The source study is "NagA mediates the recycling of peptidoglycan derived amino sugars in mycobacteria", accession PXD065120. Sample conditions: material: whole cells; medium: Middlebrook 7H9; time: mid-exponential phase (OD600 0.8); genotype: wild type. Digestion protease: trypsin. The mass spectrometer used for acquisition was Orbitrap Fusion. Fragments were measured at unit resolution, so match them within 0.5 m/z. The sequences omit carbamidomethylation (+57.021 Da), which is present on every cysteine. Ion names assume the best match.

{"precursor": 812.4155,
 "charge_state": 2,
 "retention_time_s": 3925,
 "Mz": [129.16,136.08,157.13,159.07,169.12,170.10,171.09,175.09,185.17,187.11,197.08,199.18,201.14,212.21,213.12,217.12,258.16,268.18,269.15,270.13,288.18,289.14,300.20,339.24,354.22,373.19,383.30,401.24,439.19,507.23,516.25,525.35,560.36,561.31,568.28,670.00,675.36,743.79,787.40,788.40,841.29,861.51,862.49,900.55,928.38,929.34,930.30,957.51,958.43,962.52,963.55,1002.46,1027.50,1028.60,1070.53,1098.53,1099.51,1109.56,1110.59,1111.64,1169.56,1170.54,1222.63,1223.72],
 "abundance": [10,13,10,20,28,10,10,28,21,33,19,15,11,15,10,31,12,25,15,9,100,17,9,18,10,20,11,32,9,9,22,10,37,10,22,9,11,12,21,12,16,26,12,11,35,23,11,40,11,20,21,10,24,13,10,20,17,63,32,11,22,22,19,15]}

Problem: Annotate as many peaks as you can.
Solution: 175.09 [y1 +R]; 516.25 [y4 +FHG]; 787.40 [y7 +GVD]; 900.55 [y8 +I]; 957.51 [y9 +G]; 1070.53 [y10 +I]; 670.00 [y13 2+ +GPN]; 187.11 [b2 +DA]; 157.13 [y1-H2O]; 169.12 [b2-H2O]; 268.18 [b3-H2O]; 159.07 [a2]; 258.16 [a3]; 788.40 [y7 iso1]; 958.43 [y9 iso1]

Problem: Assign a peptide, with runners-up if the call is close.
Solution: DAVGPNIGIGVDFHGR [99%]

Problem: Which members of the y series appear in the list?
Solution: y1, y4, y7, y8, y9, y10 and y13.

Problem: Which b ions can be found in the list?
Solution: b2.

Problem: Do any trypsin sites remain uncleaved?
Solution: None.